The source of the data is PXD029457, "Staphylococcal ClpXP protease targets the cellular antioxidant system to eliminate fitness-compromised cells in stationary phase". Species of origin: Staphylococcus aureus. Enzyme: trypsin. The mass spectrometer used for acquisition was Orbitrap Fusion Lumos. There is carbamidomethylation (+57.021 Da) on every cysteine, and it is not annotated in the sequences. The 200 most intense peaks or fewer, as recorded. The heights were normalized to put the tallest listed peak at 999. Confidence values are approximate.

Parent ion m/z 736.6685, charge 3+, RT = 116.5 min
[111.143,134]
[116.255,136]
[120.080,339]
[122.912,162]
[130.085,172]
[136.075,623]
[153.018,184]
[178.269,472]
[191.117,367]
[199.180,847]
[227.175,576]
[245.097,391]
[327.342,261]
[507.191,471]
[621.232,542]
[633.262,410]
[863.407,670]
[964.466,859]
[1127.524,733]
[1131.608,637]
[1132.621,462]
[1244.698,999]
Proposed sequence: AFPM[Oxidation]FDNIEYTEDIEVMK
P(correct): 0.60
Lower-ranked matches: none
Assigned peaks:
m/z 120.080: immonium F
m/z 130.085: y1-NH3+
m/z 136.075: immonium Y
m/z 191.117: a2+
m/z 507.191: PM[Oxidation]FD internal
m/z 621.232: PM[Oxidation]FDN internal
m/z 863.407: y7+
m/z 964.466: y8+
m/z 1127.524: y9+